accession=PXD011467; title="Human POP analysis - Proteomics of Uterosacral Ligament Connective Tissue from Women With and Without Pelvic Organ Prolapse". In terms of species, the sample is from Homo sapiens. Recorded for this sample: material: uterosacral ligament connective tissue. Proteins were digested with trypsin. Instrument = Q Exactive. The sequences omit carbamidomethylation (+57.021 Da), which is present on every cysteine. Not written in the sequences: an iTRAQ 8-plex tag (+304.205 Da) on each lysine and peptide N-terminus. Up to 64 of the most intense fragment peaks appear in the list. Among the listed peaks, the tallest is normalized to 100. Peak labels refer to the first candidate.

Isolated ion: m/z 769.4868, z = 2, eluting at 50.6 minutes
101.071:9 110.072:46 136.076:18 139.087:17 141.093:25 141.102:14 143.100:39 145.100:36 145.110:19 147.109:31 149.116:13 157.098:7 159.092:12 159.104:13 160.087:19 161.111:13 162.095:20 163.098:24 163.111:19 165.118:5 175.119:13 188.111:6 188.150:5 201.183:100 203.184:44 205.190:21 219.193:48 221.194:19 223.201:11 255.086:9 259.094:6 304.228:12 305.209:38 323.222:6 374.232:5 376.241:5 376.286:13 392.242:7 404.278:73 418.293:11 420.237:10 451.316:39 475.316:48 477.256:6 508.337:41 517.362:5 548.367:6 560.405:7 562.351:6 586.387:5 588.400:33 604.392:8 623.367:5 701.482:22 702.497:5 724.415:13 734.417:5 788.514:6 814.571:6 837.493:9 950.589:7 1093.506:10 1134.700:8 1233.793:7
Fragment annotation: intact tag (305.209), a1 (376.286), b1 (404.278), y1 (451.316), b2 (475.316), y2 (508.337), a3 (560.405), b3 (588.400), y3 (623.367), b4 (701.482), y4 (724.415), b5 (814.571), y5 (837.493), y6 (950.589), y8 (1134.700)
Possible peptides:
1. VAIIITDGK - 0.98
Modified residues: only the fixed ones; Chemical formula: C56[13C]14H124N16[15N]2O19; Monoisotopic mass: 1536.9701 Da; Precursor mass error: -7.2 ppm; Explained intensity: 31%; Backbone bonds with an ion: 8 of 8; Protein's organism: Homo sapiens; Observed mass: 1536.959 Da; Residues the ladder does not order: none